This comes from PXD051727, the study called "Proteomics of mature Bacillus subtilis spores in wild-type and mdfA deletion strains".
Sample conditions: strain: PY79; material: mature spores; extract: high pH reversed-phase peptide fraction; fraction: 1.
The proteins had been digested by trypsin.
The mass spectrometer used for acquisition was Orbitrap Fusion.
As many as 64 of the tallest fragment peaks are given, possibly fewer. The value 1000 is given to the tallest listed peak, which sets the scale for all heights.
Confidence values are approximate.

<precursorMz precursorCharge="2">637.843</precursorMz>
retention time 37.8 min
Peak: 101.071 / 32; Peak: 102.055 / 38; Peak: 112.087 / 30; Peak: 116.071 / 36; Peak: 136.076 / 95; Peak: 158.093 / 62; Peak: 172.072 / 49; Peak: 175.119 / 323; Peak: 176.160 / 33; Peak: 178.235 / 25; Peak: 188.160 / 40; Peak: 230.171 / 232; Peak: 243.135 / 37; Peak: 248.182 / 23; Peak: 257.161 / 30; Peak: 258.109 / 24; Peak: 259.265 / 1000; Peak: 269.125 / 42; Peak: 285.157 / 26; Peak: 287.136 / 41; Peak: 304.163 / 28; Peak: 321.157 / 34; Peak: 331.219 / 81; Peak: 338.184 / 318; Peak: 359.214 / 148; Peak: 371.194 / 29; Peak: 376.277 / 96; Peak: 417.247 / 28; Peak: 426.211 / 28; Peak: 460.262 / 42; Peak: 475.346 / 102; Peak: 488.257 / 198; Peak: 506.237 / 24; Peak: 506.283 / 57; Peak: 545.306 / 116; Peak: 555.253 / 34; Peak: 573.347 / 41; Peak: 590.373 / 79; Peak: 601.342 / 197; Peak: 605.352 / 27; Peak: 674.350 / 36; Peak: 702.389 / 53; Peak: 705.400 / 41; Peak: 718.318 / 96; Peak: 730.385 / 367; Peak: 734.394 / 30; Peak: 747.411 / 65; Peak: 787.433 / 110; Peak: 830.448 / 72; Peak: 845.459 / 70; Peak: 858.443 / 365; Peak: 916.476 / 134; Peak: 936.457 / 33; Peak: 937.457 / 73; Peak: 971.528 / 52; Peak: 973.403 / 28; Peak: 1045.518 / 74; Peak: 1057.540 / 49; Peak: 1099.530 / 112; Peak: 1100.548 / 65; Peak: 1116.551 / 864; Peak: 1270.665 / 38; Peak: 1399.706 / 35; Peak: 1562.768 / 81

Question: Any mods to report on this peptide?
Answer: Yes, it bears a TMT 6/10/11-plex tag on the N-terminus.

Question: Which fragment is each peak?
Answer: 101.07 Q immonium, 102.06 E immonium, 112.09 R-NH3 immonium, 158.09 y1-NH3, 175.12 y1, 230.17 intact tag, 287.14 y2-NH3, 304.16 y2, 331.22 a1, 359.21 b1, 371.19 internal LEQ, 417.25 y3, 460.26 a2, 488.26 b2, 545.31 y4, 573.35 a3, 601.34 b3, 674.35 y5, 702.39 a4, 730.39 b4, 787.43 y6, 830.45 a5, 858.44 b5, 916.48 y7, 971.53 b6

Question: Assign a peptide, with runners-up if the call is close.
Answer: [TMT6plex]-EELEQIER, near certain

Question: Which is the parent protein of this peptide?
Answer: Alanine--tRNA ligase (alaS, O34526), residues 609 to 616.

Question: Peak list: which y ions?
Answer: y1, y2, y3, y4, y5, y6 and y7.

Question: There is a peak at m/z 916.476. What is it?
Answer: m/z 916.476 represents y7, namely the last 7 residues (ELEQIER), charge 1+.